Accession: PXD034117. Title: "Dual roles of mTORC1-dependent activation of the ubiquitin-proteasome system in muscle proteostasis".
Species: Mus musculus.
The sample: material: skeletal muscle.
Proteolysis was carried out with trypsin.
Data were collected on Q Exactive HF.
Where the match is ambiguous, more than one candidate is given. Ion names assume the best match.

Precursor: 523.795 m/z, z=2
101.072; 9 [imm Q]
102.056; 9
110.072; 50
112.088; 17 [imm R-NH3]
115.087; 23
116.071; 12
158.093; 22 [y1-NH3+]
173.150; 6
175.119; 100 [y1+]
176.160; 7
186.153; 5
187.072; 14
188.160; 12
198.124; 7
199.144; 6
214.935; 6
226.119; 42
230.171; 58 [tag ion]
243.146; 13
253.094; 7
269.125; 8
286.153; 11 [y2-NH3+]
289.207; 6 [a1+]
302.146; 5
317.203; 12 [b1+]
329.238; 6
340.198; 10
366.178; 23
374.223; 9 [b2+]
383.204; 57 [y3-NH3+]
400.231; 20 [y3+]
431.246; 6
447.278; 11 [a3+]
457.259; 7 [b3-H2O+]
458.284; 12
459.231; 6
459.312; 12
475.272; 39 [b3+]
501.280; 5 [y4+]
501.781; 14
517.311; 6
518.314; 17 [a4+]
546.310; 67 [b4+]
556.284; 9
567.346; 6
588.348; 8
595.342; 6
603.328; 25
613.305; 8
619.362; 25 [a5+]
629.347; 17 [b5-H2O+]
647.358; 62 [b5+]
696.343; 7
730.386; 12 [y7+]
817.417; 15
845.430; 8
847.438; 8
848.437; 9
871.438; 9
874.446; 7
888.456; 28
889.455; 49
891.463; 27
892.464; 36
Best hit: (+229.16)-SGTATPQR
Certainty: almost certain
Could also be: -
Matched intensity: 50% | Cleavages seen: 6 of 7 | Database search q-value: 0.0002 | Source protein: 5'-AMP-activated protein kinase catalytic subunit alpha-1 (Prkaa1, Q5EG47) | Residues: 486-493 | Taxon: Mus musculus | Neutral mass: 1045.575 Da